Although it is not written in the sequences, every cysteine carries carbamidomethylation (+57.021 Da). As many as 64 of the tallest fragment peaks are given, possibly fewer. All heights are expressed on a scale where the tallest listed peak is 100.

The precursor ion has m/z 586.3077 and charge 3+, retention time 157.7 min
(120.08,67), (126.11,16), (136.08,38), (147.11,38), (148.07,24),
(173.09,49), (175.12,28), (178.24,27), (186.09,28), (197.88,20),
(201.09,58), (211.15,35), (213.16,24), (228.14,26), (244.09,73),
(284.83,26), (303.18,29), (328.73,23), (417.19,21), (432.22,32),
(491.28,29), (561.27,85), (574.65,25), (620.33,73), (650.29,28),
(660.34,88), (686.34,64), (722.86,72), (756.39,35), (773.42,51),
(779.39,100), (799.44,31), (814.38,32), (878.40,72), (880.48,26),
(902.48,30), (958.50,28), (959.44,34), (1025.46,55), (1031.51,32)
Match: DQVTELIGQLVEEQR (confident)
Modifications: none
Elemental formula: C74H125N21O28
Monoisotopic mass: 1755.9003 Da
Cleavages seen: 9 of 14
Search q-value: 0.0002
Source protein: COP9 signalosome complex subunit 3 (csn-3, Q9N425)
Observed mass: 1755.901 Da
Order not shown by the fragments: D1-Q2, V3-L6, G8-Q9
Peaks accounted for:
  660.34 y5
  561.27 y4
  244.09 b2
  686.34 b6
  773.42 y6
  756.39 y6-17
  432.22 y3
  799.44 b7
  303.18 y2
  958.50 y8
  175.12 y1

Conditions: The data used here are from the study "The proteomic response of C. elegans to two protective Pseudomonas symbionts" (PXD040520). The biological material was derived from Caenorhabditis elegans. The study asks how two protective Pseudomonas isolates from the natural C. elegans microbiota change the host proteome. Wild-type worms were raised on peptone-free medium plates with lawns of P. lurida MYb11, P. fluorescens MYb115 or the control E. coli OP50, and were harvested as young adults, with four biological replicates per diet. Experimental condition: material: whole body; genotype: wild type; treatment: Pseudomonas lurida MYb11; time: 12 h post L4 (young adult); medium: peptone-free medium plates. The peptides come from proteins digested with trypsin. Spectra were recorded on Orbitrap Fusion Lumos using HCD fragmentation.